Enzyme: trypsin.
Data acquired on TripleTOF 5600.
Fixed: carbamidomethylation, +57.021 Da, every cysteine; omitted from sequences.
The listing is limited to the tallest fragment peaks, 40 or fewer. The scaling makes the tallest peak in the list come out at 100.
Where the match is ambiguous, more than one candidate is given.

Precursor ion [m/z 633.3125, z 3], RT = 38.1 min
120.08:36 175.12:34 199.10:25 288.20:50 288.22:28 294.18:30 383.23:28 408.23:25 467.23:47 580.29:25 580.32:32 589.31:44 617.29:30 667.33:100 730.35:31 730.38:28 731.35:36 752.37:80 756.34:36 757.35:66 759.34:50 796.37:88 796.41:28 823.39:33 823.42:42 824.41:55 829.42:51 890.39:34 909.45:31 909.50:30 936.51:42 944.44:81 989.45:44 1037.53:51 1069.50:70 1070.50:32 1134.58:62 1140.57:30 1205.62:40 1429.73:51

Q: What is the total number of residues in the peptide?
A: It contains 16 residues.

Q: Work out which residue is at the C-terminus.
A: R = arginine.

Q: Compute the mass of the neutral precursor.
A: Result 1896.916 Da; calc: (m/z − 1.00728) × 3.

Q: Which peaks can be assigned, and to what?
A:
* 120.08 = immonium F
* 175.12 = y(1)
* 467.23 = y(3)
* 580.32 = y(4)
* 617.29 = b(6)
* 667.33 = y(5)
* 730.38 = b(7)
* 796.37 = y(6)
* 989.45 = b(9)
* 1069.50 = y(8)

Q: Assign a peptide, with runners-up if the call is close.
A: FGHGAFLVCLESLYER
Estimated probability: 99%

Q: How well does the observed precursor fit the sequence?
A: The calculated value is m/z 633.3137, and the resulting error is -1.9 ppm.

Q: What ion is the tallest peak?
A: The signal at m/z 667.33 corresponds to y(5), namely the last 5 residues (SLYER), charge 1+.

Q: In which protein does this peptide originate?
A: Haloacid dehalogenase-like hydrolase domain-containing 5 (TcWFU_009269, A0ABR4QTK6, Taenia crassiceps), residues 253 to 268; the same sequence is also encoded elsewhere (other genes: 1).

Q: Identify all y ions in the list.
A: y1, y3, y4, y5, y6 and y8.